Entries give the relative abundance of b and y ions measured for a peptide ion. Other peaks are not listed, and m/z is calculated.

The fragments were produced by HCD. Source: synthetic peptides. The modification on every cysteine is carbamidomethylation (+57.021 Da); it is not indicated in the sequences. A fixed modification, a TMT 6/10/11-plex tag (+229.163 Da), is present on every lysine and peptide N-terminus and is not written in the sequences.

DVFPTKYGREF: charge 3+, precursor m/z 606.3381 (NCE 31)
- 166.086 (12) y1;
- 345.197 (41) b1;
- 444.266 (40) b2;
- 514.790 (8) y6(2+);
- 573.850 (77) b6(2+);
- 591.334 (68) b3;
- 613.840 (71) y8(2+);
- 655.381 (34) b7(2+);
- 671.315 (12) y5;
- 683.892 (30) b8(2+);
- 687.374 (50) y9(2+);
- 736.909 (100) y10(2+);
- 789.434 (5) b5;
- 1028.573 (4) y6;
- 1226.673 (19) y8

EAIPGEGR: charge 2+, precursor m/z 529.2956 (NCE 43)
- 175.119 (27) y1;
- 232.140 (72) y2;
- 359.213 (40) b1;
- 361.183 (2) y3;
- 418.204 (4) y4;
- 430.250 (100) b2;
- 515.257 (41) y5;
- 543.334 (71) b3;
- 628.341 (8) y6;
- 640.387 (2) b4;
- 697.408 (10) b5;
- 699.378 (24) y7;
- 826.451 (5) b6

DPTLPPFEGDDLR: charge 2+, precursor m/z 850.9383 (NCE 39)
- 175.119 (21) y1;
- 288.203 (100) y2;
- 345.197 (86) b1;
- 403.230 (21) y3;
- 442.250 (6) b2;
- 474.725 (1) y8(2+);
- 518.257 (1) y4;
- 523.251 (4) y9(2+);
- 543.298 (32) b3;
- 575.278 (15) y5;
- 656.382 (38) b4;
- 704.321 (2) y6;
- 753.434 (3) b5;
- 850.487 (3) b6;
- 948.442 (8) y8;
- 1045.495 (34) y9;
- 1126.598 (1) b8;
- 1158.579 (3) y10;
- 1259.627 (2) y11;
- 1298.647 (1) b10;
- 1356.679 (38) y12;
- 1413.674 (2) b11

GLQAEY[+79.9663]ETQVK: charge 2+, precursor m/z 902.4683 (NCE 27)
- 287.192 (14) b1;
- 376.276 (100) y1;
- 400.276 (38) b2;
- 475.344 (31) y2;
- 528.334 (53) b3;
- 599.371 (25) b4;
- 603.403 (9) y3;
- 704.450 (19) y4;
- 728.414 (22) b5;
- 833.493 (6) y5;
- 971.444 (9) b6;
- 1076.523 (13) y6;
- 1100.486 (12) b7;
- 1201.534 (5) b8;
- 1205.565 (10) y7;
- 1276.602 (21) y8;
- 1329.593 (12) b9;
- 1404.661 (3) y9;
- 1428.661 (28) b10;
- 1517.745 (4) y10

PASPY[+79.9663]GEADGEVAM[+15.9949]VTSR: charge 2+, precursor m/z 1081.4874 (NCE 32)
- 175.119 (15) y1;
- 262.151 (6) y2;
- 363.199 (10) y3;
- 398.260 (49) b2;
- 462.267 (6) y4;
- 485.292 (100) b3;
- 680.340 (7) y6;
- 779.408 (5) y7;
- 825.375 (5) b5;
- 965.472 (34) y9;
- 1011.439 (9) b7;
- 1151.536 (8) y11;
- 1197.503 (38) b9;
- 1383.567 (8) b11;
- 1482.635 (8) b12;
- 1677.683 (12) y15;
- 1700.708 (8) b14;
- 1764.715 (5) y16

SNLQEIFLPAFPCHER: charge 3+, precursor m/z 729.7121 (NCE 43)
- 175.119 (14) y1;
- 304.162 (3) y2;
- 317.202 (6) b1;
- 349.656 (7) y5(2+);
- 423.190 (2) y6(2+);
- 431.245 (44) b2;
- 441.220 (7) y3;
- 507.235 (1) y8(2+);
- 544.329 (39) b3;
- 601.251 (5) y4;
- 672.388 (42) b4;
- 698.304 (29) y5;
- 801.430 (100) b5;
- 845.372 (8) y6;
- 914.514 (26) b6;
- 916.409 (7) y7;
- 1013.462 (41) y8;
- 1061.583 (7) b7;
- 1126.546 (4) y9;
- 1273.615 (3) y10

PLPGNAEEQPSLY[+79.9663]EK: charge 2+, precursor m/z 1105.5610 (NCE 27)
- 376.276 (33) y1;
- 440.307 (100) b2;
- 505.318 (9) y2;
- 594.381 (5) b4;
- 708.424 (9) b5;
- 748.348 (10) y3;
- 779.461 (8) b6;
- 861.432 (4) y4;
- 885.911 (12) y13(2+);
- 908.504 (13) b7;
- 948.464 (4) y5;
- 1037.547 (19) b8;
- 1045.517 (53) y6;
- 1165.605 (36) b9;
- 1173.575 (2) y7;
- 1302.618 (4) y8;
- 1349.690 (2) b11;
- 1462.774 (3) b12;
- 1502.698 (3) y10;
- 1616.741 (2) y11;
- 1770.815 (17) y13;
- 1834.846 (5) b14

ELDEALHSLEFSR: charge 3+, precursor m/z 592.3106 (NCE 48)
- 175.119 (21) y1;
- 262.151 (6) y2;
- 359.213 (34) b1;
- 409.219 (17) y3;
- 472.297 (16) b2;
- 538.262 (8) y4;
- 587.324 (100) b3;
- 651.346 (13) y5;
- 716.366 (73) b4;
- 738.378 (33) y6;
- 787.404 (34) b5;
- 875.437 (6) y7;
- 900.488 (7) b6

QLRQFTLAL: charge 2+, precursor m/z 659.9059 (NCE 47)
- 132.102 (36) y1;
- 203.139 (25) y2;
- 358.229 (100) b1;
- 378.240 (20) b4(2+);
- 451.774 (14) b5(2+);
- 471.313 (53) b2;
- 502.298 (21) b6(2+);
- 558.840 (8) b7(2+);
- 594.359 (1) b8(2+);
- 627.414 (23) b3;
- 755.473 (3) b4;
- 848.499 (5) y7;
- 902.541 (3) b5;
- 961.583 (5) y8;
- 1003.589 (7) b6;
- 1116.673 (2) b7

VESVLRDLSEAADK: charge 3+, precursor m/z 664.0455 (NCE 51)
- 329.239 (53) b1;
- 376.276 (100) y1;
- 457.287 (10) b6(2+);
- 458.281 (62) b2;
- 491.303 (22) y2;
- 514.801 (13) b7(2+);
- 545.313 (100) b3;
- 562.340 (21) y3;
- 614.859 (3) b9(2+);
- 633.377 (19) y4;
- 644.382 (73) b4;
- 679.380 (6) b10(2+);
- 723.412 (2) y11(2+);
- 757.466 (24) b5;
- 762.419 (6) y5;
- 849.452 (7) y6

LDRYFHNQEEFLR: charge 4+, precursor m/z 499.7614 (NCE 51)
- 175.119 (90) y1;
- 288.203 (33) y2;
- 307.695 (100) b3(2+);
- 343.254 (18) b1;
- 389.226 (21) b4(2+);
- 392.543 (3) b7(3+);
- 435.271 (38) y3;
- 458.281 (45) b2;
- 462.761 (27) b5(2+);
- 531.290 (18) b6(2+);
- 564.314 (25) y4;
- 588.312 (8) b7(2+);
- 614.382 (4) b3;
- 693.357 (10) y5;
- 777.446 (3) b4;
- 924.514 (5) b5

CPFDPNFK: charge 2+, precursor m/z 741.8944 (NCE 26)
- 376.276 (8) y1;
- 390.201 (44) b1;
- 523.344 (4) y2;
- 547.298 (3) y7(2+);
- 634.322 (3) b3;
- 637.387 (2) y3;
- 734.440 (100) y4;
- 749.349 (86) b4;
- 849.467 (4) y5;
- 960.445 (2) b6;
- 996.535 (1) y6;
- 1093.588 (31) y7;
- 1107.513 (2) b7

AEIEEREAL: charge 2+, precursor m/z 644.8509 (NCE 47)
- 132.102 (16) y1;
- 203.139 (9) y2;
- 301.207 (29) b1;
- 430.250 (100) b2;
- 479.264 (5) b6(2+);
- 488.283 (19) y4;
- 543.334 (46) b3;
- 617.325 (20) y5;
- 672.377 (48) b4;
- 746.368 (9) y6;
- 801.419 (20) b5;
- 859.452 (8) y7;
- 988.495 (3) y8